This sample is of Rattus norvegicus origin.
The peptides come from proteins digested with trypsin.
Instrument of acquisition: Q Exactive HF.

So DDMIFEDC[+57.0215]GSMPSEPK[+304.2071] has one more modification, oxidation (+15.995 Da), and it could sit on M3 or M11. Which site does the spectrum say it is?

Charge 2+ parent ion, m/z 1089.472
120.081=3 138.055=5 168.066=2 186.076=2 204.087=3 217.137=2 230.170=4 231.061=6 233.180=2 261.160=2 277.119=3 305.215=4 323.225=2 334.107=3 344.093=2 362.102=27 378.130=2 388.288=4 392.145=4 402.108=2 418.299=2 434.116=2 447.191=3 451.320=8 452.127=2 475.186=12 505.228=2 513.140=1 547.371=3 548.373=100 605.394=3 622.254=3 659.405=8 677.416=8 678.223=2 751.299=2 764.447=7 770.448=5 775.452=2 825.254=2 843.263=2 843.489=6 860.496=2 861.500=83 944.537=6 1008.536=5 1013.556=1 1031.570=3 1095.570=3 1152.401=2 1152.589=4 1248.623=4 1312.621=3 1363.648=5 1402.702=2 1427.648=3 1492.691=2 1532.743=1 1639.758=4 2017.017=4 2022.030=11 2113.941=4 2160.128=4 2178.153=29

The site of modification is M11; the peptide is DDMIFEDC[+57.0215]GSM[+15.9949]PSEPK[+304.2071]. The modification must be on M11, not on M3, to fit b3 at 362.102, b4 at 475.186 and y6 at 1008.536.

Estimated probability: 0.99
Annotated peaks: y2 (548.373), y5 (861.500), b3 (362.102), b4 (475.186), y3 (677.416), y3-H2O (659.405), y1 (451.320), y4 (764.447), b2 (231.061), y6-CH4SO (944.537), y5-H2O (843.489), y10-CH4SO (1363.648), y6 (1008.536), y8 (1152.589), cleaved tag (305.215), y9-CH4SO (1248.623), y12-CH4SO (1639.758), int(FED) (392.145), int(FE) (277.119), a3 (334.107), b5 (622.254), y10 (1427.648), y7-CH4SO (1031.570), imm. F (120.081), a4 (447.191), y7 (1095.570), y9 (1312.621), b6 (751.299), y11-CH4SO (1492.691), int(C[+57.0215]GSM[+15.9949]) (452.127), int(IF) (261.160), int(IFED) (505.228), b3-H2O (344.093), b10-H2O (1152.401)